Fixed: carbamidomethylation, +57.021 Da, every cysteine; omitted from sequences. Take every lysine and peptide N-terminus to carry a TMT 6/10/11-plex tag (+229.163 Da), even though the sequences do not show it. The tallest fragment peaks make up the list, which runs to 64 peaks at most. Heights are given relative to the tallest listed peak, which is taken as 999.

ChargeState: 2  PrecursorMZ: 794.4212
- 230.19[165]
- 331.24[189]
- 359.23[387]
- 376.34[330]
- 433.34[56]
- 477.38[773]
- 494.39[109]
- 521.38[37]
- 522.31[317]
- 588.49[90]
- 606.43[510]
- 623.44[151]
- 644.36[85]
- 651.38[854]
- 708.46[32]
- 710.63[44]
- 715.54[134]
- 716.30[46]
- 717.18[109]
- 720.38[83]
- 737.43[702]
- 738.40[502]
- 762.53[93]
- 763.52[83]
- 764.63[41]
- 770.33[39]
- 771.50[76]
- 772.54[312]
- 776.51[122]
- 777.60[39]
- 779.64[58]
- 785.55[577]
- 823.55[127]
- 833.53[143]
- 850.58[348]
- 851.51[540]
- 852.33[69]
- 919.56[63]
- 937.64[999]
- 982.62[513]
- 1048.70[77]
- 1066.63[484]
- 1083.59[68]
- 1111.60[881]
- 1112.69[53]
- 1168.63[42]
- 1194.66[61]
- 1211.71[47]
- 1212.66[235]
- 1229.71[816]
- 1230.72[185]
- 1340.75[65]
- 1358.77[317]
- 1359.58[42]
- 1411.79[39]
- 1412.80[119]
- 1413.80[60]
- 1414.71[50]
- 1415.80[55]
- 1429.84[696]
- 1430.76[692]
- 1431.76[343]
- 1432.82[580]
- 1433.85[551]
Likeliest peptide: EYESLMETK
ID confidence: high, 99%
Formula: C64[13C]8H116N12[15N]2O23S
Mass error: +0.7 ppm
Share of listed intensity explained: 65%
Bonds covered: 8 of 8
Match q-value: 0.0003
From protein: S phase cyclin A-associated protein in the endoplasmic reticulum (SCAPER, Q9BY12)
Residues: 885-893
Observed mass: 1586.828 Da
Residues the ladder does not order: none
Peaks accounted for:
m/z 937.64: y6
m/z 1111.60: b7
m/z 651.38: b3
m/z 1229.71: y8
m/z 477.38: y2
m/z 737.43: y4
m/z 785.55: parent-H2O(2+)
m/z 851.51: b5
m/z 982.62: b6
m/z 606.43: y3
m/z 1066.63: y7
m/z 359.23: b1
m/z 850.58: y5
m/z 376.34: y1
m/z 522.31: b2
m/z 1212.66: b8
m/z 331.24: a1
m/z 1230.72: y8 13C
m/z 623.44: a3
m/z 833.53: b5-H2O or y5-NH3
m/z 823.55: a5
m/z 494.39: a2
m/z 588.49: y3-H2O
m/z 720.38: b4-H2O
m/z 1048.70: y7-H2O
m/z 852.33: b5 13C
m/z 1083.59: a7
m/z 919.56: y6-H2O
m/z 1194.66: b8-H2O
m/z 1112.69: b7 13C
m/z 1211.71: y8-H2O

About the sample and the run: Organism of origin: Homo sapiens. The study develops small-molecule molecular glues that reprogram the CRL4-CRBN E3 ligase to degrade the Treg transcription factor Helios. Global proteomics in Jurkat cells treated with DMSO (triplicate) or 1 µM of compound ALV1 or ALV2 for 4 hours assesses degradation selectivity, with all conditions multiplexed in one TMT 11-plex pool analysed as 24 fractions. The proteins had been digested by trypsin. MS2 spectra: CID, acquired on Orbitrap Fusion Lumos. MS2 resolution: low (0.5 m/z tolerance).